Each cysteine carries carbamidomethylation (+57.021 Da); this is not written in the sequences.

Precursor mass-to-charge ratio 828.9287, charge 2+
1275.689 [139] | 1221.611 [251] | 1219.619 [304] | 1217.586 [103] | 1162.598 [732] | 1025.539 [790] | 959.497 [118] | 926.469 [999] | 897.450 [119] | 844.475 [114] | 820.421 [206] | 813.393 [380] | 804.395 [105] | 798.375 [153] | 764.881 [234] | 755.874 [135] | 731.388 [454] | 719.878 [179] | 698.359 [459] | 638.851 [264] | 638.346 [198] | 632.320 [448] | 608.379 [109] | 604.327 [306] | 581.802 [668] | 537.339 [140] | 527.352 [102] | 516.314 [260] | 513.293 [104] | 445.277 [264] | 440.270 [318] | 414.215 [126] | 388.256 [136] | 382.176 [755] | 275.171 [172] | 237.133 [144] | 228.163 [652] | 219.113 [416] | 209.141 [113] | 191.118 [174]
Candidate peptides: {"AFYLHVLDEEHRK": "near certain"}
PTMs: none
Calculated mass: 1655.8420 Da
Mass error: +0.5 ppm
Share of listed intensity explained: 74%
Bond coverage: 9 of 12
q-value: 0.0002
Protein match: Catalase (CAT, F7D854)
Protein positions: 481-493
Observed mass: 1655.843 Da
Order not shown by the fragments: A1-F2, H11-R12
Interpreted peaks: 926.469: y7, 1025.539: y8, 382.176: b3, 1162.598: y9, 581.802: y9^2, 698.359: y5, 731.388: b6, 632.320: b5, 219.113: b2, 813.393: y6, 440.270: y3, 604.327: a5, 638.851: y10^2 M+1, 820.421: p-NH3^2, 638.346: y10^2, 719.878: y11^2, 191.118: a2, 237.133: int. HV, 1275.689: y10, 755.874: b12^2, 414.215: int. YLH, 959.497: b8, 844.475: b7, 209.141: int. HV-CO, 1217.586: b10

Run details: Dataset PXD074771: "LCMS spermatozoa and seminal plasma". Sample source (organism): Equus caballus. The sample: material: spermatozoa (semen pellet). Proteolysis: trypsin. Instrument and fragmentation method: Q Exactive HF, HCD.